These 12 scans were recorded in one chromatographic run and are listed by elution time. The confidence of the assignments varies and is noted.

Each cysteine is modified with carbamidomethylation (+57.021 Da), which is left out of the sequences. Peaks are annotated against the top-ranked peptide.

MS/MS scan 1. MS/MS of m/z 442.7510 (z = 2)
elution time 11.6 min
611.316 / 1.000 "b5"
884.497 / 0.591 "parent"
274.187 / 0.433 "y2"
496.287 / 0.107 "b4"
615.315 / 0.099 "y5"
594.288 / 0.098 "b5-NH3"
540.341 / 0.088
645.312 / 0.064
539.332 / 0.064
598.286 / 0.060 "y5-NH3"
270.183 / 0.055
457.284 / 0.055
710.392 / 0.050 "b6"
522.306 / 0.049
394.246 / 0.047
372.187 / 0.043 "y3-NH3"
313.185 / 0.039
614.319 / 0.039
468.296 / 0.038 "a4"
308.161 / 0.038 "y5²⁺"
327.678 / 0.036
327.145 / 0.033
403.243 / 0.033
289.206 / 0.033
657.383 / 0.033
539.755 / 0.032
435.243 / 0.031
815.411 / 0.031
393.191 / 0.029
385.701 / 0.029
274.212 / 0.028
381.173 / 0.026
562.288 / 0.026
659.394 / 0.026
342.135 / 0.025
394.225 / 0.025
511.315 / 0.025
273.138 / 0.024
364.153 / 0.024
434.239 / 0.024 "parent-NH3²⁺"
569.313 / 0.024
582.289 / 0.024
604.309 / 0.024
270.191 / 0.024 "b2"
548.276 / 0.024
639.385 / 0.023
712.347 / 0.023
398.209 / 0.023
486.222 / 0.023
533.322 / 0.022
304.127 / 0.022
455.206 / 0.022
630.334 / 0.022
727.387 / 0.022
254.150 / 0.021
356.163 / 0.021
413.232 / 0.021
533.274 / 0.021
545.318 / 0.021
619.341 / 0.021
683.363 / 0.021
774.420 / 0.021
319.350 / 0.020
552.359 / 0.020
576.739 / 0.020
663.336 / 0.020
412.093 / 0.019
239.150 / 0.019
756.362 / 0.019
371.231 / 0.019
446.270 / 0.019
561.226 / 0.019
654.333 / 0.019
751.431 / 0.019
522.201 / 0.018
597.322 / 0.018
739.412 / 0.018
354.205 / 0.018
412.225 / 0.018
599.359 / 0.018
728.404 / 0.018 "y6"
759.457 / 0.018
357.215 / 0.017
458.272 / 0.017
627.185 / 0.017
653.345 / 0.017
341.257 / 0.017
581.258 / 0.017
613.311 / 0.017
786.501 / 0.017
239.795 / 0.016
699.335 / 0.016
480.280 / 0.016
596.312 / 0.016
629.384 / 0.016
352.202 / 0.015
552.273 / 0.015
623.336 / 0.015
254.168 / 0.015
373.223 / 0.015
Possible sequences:
  RIPEDVR (95%)
Chemical formula: C37H65N13O12; Mass error: -0.1 ppm; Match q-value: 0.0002; Source protein: Mth938-like domain-containing protein (BruAb1_0904, Q57DL5); Stretches of unproven order: P3-E4

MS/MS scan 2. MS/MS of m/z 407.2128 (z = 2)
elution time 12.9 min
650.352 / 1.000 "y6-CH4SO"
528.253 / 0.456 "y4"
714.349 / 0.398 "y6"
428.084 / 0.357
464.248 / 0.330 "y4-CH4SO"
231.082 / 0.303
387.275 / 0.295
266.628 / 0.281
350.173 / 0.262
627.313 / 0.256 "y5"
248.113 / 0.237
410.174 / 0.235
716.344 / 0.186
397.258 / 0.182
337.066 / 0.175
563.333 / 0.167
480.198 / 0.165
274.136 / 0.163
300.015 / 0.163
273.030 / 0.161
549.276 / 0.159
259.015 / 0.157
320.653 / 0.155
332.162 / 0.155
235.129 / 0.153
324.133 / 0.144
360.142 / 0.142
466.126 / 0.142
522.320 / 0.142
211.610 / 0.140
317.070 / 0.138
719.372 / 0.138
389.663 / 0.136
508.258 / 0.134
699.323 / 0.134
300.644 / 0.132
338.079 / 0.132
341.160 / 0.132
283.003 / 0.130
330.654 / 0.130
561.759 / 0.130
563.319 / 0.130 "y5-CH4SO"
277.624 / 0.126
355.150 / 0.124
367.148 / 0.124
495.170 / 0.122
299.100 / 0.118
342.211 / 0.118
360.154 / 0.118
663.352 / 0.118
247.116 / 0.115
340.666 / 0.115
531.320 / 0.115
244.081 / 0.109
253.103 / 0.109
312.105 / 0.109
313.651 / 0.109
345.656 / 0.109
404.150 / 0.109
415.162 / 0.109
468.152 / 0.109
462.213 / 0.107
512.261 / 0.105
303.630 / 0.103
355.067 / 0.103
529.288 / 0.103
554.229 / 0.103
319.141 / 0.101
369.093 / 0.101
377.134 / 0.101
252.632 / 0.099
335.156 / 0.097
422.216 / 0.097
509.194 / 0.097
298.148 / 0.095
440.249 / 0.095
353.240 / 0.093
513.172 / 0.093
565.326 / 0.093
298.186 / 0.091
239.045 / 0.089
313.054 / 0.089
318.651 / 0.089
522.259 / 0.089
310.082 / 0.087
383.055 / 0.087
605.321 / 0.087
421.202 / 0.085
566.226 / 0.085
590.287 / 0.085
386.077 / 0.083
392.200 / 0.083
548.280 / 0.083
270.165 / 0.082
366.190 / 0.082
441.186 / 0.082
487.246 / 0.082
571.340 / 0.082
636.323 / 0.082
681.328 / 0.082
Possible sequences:
  VSVYM(+15.99)AK (90%)
Chemical formula: C36H60N8O11S; Mass error: +1.0 ppm; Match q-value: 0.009; Source protein: enoyl-CoA hydratase (BruAb1_2157, Q57A82); Stretches of unproven order: Y4-K7

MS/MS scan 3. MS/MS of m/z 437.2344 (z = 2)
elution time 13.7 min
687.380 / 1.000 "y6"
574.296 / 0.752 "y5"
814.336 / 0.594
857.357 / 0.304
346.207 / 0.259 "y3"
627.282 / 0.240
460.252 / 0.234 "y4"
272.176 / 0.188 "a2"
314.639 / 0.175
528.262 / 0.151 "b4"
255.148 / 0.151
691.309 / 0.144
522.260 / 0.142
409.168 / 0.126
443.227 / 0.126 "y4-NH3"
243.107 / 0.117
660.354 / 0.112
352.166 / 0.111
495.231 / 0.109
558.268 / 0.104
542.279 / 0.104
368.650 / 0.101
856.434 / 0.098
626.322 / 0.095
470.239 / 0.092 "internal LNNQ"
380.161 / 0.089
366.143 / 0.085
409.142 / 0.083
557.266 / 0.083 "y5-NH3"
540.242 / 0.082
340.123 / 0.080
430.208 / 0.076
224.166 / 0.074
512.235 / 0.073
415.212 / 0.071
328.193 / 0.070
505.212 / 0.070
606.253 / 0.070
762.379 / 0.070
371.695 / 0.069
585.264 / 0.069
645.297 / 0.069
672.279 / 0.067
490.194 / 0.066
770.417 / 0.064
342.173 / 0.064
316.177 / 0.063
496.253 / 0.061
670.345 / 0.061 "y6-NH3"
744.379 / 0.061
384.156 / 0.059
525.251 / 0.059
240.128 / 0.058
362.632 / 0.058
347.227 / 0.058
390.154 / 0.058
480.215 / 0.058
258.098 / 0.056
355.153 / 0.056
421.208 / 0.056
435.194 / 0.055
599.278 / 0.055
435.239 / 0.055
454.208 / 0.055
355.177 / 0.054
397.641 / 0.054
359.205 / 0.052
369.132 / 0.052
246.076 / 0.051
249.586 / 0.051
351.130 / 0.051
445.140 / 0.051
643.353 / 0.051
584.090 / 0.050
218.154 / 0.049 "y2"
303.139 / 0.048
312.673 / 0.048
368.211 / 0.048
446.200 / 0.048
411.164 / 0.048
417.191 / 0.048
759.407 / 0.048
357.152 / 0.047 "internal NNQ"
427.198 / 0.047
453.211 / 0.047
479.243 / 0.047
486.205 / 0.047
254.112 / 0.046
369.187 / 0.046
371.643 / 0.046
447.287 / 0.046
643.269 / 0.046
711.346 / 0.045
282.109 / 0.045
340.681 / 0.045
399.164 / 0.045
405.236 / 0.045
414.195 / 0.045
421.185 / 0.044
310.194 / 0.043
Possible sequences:
  WLNNQAK (99%)
Chemical formula: C39H60N12O11; Mass error: +4.3 ppm; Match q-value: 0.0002; Source protein: GlcG protein (BruAb1_1757, Q57BA9); Stretches of unproven order: A6-K7

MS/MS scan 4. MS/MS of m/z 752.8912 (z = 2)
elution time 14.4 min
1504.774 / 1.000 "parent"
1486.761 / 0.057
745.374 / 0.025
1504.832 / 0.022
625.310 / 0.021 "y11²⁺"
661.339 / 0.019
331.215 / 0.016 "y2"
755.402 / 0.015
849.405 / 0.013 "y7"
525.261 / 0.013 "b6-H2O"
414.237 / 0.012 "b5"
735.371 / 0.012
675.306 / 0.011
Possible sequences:
  LAATGELSSSQERR (90%)
Chemical formula: C60H105N21O24; Mass error: +2.5 ppm; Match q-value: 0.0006; Source protein: RNA polymerase sigma factor RpoD (rpoD, Q57C32); Stretches of unproven order: L1-A3, T4-G5, E6-L7, S8-E12

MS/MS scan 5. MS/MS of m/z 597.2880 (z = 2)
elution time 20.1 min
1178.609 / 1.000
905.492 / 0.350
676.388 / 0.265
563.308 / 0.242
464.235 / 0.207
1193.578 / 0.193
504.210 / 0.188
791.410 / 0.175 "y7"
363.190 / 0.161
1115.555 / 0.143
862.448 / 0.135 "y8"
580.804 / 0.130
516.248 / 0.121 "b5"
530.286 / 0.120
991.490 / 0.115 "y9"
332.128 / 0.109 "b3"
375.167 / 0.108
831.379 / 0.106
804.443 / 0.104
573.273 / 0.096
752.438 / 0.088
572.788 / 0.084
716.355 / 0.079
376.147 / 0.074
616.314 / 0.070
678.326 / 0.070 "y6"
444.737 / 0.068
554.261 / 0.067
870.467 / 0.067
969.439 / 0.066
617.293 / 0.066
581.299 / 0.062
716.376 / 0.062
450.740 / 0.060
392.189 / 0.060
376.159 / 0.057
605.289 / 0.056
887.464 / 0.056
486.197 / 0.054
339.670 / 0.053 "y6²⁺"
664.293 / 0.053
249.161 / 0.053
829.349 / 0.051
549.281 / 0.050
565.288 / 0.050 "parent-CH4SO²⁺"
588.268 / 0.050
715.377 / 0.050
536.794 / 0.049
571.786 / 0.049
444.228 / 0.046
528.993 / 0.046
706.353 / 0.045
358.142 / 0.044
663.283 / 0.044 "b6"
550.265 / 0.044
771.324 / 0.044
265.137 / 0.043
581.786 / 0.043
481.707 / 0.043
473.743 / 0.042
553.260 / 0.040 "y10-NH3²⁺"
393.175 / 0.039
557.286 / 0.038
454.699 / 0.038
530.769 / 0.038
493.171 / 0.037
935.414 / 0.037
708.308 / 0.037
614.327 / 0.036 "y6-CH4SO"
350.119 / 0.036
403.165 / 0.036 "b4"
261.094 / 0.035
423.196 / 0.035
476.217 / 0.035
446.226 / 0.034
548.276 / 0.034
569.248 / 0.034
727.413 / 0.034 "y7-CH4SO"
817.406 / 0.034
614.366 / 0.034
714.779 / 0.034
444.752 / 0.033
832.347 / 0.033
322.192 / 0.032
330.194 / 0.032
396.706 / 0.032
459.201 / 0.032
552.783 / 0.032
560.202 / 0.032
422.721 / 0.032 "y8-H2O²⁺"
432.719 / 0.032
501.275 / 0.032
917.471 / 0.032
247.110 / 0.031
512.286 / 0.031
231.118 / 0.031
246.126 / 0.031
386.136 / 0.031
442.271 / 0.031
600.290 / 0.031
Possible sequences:
  AMEALM(+15.99)TTPGR (90%)
Chemical formula: C48H84N14O17S2; Mass error: +2.9 ppm; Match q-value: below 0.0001; Source protein: Twin-arginine translocation signal domain protein (BruAb1_0392, Q57EZ4); Stretches of unproven order: A1-M2, T7-R11

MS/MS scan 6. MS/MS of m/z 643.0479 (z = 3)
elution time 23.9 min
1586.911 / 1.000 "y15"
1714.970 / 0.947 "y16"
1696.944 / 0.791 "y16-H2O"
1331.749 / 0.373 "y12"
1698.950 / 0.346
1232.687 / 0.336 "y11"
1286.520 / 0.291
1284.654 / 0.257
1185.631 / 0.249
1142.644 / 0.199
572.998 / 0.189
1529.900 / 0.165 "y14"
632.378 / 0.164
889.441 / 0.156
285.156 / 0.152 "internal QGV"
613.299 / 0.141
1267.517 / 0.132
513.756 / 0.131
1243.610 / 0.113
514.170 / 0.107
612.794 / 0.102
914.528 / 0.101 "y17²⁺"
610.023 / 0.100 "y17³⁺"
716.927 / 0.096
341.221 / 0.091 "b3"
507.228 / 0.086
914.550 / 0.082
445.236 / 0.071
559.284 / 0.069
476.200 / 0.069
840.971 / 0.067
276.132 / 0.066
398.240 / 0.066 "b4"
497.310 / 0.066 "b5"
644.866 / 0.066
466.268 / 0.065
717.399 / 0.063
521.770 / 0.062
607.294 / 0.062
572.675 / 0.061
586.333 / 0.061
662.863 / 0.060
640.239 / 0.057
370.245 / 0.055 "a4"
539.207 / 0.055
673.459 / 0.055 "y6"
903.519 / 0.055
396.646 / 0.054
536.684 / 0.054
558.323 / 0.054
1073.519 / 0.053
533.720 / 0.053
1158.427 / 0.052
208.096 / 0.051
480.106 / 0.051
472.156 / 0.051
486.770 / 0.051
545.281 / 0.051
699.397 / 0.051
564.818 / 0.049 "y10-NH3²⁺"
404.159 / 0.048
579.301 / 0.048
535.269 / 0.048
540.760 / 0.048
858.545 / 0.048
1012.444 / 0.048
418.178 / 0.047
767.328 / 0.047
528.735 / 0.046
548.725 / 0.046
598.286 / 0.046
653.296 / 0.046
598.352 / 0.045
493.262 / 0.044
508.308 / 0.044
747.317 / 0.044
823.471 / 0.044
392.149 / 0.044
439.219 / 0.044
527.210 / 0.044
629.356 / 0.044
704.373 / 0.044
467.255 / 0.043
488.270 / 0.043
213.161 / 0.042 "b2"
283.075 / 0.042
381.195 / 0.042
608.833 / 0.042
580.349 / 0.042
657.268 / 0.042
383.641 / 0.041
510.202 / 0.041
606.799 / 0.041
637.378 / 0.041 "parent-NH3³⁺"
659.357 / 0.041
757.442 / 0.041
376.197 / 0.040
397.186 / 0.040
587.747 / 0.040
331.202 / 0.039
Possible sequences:
  VLQGVVVSDKNDKTVVVK (90%)
Chemical formula: C85H151N23O27; Mass error: +3.6 ppm; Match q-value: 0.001; Source protein: Small ribosomal subunit protein uS17 (rpsQ, Q57CR7); Stretches of unproven order: S8-D12, K13-K18

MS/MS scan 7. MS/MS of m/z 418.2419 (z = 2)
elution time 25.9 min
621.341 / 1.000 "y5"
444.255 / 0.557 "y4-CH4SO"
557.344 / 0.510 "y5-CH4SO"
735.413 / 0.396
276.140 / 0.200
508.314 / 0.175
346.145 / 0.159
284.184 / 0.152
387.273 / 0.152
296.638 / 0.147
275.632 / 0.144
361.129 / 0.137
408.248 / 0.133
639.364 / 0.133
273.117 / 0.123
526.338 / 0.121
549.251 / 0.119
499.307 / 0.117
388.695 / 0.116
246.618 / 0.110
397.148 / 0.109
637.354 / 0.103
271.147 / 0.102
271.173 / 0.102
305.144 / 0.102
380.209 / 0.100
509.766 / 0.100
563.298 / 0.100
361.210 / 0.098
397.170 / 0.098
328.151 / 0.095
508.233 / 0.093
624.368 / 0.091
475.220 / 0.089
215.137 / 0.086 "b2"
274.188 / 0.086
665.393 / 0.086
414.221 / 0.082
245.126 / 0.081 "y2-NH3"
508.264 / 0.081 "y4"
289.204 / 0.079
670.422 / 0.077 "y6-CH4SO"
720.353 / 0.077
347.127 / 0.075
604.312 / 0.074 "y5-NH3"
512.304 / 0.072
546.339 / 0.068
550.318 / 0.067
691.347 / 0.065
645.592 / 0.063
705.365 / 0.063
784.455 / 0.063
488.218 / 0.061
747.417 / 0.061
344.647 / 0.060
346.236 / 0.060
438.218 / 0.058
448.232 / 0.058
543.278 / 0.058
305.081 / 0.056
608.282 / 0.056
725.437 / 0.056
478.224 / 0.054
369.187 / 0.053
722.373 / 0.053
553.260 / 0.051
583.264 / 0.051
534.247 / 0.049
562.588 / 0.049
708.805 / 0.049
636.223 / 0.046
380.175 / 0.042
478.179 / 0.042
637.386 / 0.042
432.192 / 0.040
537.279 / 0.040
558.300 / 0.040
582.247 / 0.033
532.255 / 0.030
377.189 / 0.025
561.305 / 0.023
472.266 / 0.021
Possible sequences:
  TLLM(+15.99)VSR (60%)

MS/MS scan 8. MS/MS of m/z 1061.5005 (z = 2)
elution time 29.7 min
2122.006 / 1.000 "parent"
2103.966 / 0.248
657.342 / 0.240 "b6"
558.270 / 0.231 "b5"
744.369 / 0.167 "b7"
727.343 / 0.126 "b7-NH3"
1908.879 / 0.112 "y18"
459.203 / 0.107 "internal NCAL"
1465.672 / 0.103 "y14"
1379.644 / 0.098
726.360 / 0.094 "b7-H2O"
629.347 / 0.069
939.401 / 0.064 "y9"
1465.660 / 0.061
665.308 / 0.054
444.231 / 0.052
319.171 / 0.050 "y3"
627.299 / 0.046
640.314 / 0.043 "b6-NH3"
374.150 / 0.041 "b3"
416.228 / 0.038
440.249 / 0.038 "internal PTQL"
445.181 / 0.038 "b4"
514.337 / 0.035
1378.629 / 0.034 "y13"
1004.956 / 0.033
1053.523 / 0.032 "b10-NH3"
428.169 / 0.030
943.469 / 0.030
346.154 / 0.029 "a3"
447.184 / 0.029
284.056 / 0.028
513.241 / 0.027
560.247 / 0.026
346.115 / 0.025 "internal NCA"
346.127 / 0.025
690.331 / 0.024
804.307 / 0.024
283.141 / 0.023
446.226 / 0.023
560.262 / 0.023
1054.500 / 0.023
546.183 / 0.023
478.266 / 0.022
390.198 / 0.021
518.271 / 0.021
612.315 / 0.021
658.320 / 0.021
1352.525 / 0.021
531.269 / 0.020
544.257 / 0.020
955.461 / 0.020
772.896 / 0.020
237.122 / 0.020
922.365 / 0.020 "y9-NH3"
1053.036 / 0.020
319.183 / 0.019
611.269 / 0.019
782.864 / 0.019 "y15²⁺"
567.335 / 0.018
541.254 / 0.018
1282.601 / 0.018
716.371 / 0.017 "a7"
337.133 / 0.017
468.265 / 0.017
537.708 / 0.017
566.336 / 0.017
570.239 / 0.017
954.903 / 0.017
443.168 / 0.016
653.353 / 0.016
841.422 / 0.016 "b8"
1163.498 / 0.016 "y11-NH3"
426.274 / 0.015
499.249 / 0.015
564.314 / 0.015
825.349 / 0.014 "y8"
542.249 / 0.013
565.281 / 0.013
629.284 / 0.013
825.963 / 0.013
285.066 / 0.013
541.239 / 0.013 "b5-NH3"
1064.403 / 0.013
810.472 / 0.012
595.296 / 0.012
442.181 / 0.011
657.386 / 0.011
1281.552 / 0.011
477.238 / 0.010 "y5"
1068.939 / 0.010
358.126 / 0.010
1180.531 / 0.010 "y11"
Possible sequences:
  VNCALVSPTQLNCTSSAGSR (99%)
Chemical formula: C84H144N28O32S2; Mass error: -3.7 ppm; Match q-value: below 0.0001; Source protein: Outer membrane lipoprotein omp10 (omp10, P0A3P0); Stretches of unproven order: V1-N2, Q10-L11, C13-S15, S16-A17, G18-R20

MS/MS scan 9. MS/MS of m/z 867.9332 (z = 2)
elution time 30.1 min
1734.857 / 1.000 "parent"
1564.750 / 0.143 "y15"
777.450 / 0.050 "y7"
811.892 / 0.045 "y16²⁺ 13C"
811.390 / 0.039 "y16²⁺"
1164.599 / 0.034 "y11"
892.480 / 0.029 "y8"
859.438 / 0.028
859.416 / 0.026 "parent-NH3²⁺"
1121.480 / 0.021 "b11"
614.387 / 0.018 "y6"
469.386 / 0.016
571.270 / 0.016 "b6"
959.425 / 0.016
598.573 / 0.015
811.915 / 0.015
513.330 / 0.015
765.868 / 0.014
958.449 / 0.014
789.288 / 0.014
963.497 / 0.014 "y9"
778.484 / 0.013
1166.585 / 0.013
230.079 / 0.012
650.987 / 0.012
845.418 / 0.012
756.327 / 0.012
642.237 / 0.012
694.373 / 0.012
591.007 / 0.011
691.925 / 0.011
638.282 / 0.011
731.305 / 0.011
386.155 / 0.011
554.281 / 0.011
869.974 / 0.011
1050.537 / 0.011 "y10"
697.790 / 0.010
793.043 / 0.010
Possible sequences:
  IGPSTDNSADYGPLVTK (99%)
Chemical formula: C75H119N19O28; Mass error: +2.7 ppm; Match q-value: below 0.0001; Source protein: methylmalonate-semialdehyde dehydrogenase (CoA acylating) (mmsA, Q57B58); Stretches of unproven order: P3-D6, G12-K17

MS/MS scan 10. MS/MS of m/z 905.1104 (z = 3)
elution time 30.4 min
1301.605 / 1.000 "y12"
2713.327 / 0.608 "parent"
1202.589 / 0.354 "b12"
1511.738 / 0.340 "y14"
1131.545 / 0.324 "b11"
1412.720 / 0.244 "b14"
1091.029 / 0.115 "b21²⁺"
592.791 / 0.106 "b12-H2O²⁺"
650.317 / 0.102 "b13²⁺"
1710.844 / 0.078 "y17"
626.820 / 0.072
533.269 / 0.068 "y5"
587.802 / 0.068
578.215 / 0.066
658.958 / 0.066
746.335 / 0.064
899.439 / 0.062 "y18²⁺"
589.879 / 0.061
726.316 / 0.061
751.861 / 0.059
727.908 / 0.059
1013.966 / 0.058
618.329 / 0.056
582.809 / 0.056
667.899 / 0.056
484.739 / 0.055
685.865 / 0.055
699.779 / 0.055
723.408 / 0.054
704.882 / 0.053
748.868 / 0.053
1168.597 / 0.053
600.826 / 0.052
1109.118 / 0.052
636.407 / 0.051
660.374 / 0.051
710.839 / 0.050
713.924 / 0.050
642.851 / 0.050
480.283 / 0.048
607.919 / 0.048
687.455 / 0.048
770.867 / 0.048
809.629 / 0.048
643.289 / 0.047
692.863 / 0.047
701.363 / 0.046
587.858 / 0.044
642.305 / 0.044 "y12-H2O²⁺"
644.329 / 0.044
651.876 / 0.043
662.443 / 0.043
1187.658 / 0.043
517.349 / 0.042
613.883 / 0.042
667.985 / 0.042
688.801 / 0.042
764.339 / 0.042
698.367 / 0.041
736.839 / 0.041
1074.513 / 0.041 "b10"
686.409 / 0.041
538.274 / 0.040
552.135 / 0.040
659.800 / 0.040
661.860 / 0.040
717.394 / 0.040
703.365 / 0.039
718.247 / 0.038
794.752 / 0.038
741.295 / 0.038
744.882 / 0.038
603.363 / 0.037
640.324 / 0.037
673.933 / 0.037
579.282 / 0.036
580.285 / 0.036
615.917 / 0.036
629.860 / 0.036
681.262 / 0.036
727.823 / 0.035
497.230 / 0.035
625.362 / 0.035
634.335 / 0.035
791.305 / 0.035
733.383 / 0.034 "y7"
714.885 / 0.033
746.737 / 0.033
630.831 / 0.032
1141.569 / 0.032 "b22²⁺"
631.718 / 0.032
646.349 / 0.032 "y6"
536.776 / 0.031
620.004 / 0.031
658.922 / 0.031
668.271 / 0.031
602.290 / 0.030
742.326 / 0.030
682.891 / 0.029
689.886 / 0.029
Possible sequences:
  TDRPIMTTSAGAPIPDNQNSLTAGER (90%)
Chemical formula: C111H185N35O42S; Mass error: -1.6 ppm; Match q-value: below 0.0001; Source protein: Catalase (katA, P0A327); Stretches of unproven order: T1-T8, P15-N19, A23-R26

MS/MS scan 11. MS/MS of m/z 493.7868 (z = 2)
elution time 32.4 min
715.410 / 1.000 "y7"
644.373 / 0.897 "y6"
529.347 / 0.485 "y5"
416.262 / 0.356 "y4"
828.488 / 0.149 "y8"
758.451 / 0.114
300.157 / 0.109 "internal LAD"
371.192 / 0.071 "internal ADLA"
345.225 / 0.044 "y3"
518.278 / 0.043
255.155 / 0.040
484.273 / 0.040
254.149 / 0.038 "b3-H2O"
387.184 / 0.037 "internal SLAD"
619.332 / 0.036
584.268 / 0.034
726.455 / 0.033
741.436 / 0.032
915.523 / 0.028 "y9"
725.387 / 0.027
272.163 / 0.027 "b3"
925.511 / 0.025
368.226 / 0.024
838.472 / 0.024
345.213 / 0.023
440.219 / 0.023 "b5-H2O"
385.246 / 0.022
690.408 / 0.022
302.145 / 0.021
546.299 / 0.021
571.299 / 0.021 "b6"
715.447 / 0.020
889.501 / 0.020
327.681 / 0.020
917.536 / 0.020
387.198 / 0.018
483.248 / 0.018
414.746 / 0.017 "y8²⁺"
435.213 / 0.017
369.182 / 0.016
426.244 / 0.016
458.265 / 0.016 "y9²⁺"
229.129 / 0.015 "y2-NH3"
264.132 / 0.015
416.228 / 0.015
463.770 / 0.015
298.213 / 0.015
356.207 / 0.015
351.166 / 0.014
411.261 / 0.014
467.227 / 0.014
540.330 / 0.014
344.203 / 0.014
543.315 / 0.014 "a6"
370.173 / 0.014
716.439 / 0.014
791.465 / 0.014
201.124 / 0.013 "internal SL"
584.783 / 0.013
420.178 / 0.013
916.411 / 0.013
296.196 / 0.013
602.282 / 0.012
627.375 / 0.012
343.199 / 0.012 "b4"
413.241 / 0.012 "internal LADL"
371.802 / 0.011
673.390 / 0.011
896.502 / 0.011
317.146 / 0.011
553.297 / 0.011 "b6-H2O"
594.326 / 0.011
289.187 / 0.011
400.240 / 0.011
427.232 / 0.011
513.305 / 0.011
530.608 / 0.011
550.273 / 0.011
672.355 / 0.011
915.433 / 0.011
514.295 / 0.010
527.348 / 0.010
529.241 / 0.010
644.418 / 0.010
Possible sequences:
  ASLADLAVAR (99%)
Chemical formula: C42H75N13O14; Mass error: +3.4 ppm; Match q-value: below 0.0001; Source protein: Tryptophan--tRNA ligase (trpS, Q57FN2); Stretches of unproven order: V8-R10

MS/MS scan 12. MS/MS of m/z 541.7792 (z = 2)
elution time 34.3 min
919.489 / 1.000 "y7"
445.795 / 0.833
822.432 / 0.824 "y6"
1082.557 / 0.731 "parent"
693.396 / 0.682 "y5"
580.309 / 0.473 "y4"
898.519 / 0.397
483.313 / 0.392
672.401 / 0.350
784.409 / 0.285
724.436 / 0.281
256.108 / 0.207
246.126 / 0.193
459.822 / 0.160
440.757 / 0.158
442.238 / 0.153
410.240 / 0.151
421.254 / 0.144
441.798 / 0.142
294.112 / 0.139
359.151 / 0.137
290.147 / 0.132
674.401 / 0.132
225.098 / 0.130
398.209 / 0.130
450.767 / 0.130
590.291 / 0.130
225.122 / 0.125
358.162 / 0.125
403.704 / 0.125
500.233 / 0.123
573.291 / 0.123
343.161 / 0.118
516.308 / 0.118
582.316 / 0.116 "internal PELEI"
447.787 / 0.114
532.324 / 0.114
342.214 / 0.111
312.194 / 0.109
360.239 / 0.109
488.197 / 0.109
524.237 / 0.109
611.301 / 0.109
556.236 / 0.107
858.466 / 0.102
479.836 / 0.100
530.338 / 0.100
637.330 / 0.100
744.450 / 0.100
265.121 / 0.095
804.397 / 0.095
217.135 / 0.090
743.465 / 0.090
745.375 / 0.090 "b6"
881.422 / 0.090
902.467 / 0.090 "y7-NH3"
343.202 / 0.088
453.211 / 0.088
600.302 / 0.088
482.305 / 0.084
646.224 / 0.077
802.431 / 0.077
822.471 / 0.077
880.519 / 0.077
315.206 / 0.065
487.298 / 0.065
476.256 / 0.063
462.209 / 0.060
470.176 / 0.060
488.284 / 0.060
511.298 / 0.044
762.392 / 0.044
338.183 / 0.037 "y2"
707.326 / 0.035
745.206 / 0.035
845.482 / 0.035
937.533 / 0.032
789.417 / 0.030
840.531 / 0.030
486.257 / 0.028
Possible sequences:
  YPELEIYR (99%)
Chemical formula: C51H75N11O15; Mass error: -0.5 ppm; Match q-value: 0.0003; Source protein: Glutathione reductase (gor, Q57DB7); Stretches of unproven order: E5-I6, Y7-R8

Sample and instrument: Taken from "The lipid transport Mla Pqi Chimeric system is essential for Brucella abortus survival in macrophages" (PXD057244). The specimen is from Brucella abortus. Cells lysed with DDM buffer and sonicated; avidin blocking; MpcA-StrepTag affinity purification on MagStrep XT beads; FASP tryptic digestion; LC-MS/MS on a timsTOF Pro. The sample: material: cell lysate; extract: Strep-tag affinity pull-down of MpcA (MagStrep XT beads). The protein sample was treated with trypsin for digestion. The measurements were made on timsTOF Pro.